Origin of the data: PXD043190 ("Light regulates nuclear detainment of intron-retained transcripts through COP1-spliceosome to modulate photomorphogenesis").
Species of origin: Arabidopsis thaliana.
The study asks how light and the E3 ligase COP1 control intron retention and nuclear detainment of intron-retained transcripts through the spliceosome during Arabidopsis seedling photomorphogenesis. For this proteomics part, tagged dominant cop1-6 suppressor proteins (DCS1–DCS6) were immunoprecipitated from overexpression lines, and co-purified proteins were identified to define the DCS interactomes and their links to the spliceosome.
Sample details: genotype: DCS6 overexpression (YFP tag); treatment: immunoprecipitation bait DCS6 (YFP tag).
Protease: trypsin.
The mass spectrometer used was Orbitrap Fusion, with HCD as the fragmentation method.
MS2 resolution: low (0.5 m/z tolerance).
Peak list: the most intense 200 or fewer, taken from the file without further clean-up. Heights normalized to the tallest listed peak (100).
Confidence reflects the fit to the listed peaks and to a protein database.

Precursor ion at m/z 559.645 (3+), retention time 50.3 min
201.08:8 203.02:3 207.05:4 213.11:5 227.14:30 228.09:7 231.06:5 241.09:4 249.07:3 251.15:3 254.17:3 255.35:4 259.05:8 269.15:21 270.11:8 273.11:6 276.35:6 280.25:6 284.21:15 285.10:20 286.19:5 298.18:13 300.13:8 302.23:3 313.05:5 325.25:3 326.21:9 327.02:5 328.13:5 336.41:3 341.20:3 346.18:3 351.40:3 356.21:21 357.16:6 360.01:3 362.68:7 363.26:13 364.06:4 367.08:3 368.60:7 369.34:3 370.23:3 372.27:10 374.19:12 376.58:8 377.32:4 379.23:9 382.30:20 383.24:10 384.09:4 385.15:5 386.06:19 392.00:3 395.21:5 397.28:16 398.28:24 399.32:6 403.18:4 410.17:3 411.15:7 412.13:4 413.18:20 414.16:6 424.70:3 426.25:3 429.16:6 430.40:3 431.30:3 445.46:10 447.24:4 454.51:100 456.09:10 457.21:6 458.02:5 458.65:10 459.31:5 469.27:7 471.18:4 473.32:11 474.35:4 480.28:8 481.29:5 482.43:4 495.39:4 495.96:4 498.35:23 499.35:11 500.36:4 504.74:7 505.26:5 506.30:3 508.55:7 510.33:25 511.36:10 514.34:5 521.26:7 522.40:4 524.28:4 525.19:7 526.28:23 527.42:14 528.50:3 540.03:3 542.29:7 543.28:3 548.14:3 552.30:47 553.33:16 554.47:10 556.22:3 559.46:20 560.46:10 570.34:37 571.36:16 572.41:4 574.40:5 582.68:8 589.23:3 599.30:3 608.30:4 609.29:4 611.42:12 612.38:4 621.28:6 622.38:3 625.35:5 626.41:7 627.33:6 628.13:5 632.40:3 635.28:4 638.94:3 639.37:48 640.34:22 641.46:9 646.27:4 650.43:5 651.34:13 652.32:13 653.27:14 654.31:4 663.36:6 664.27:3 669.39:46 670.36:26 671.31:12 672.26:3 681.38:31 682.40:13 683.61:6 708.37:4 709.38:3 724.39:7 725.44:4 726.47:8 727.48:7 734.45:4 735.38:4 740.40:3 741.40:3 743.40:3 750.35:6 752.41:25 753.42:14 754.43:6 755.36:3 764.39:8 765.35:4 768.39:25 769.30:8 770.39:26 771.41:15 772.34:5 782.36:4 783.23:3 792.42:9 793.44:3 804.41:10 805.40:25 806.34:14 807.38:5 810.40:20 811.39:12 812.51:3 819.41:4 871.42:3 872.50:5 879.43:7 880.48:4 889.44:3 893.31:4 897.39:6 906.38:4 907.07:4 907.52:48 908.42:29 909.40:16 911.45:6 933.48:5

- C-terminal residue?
  That is histidine (H).

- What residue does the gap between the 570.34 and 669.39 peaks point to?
  Peak-to-peak difference 99.05; matches valine (V), residue mass 99.07.

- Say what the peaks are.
  454.51 y(8)++
907.52 y(8)
639.37 b(13)-H2O++
552.30 y(5)
669.39 b(7)
570.34 b(6)
681.38 y(6)
908.42 y(8) 13C
670.36 b(7) 13C
770.39 b(8)
752.41 b(8)-H2O or b(15)-H2O++
269.15 y(2)
382.30 y(3)
810.40 y(7)
571.36 b(6) 13C
771.41 b(8) 13C
682.40 y(6) 13C
651.34 b(7)-H2O
811.39 y(7) 13C
792.42 y(7)-H2O
469.27 b(5)
273.11 b(3)
793.44 y(7)-H2O 13C

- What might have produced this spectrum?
    SGKPVTVTPEEGILIH	99%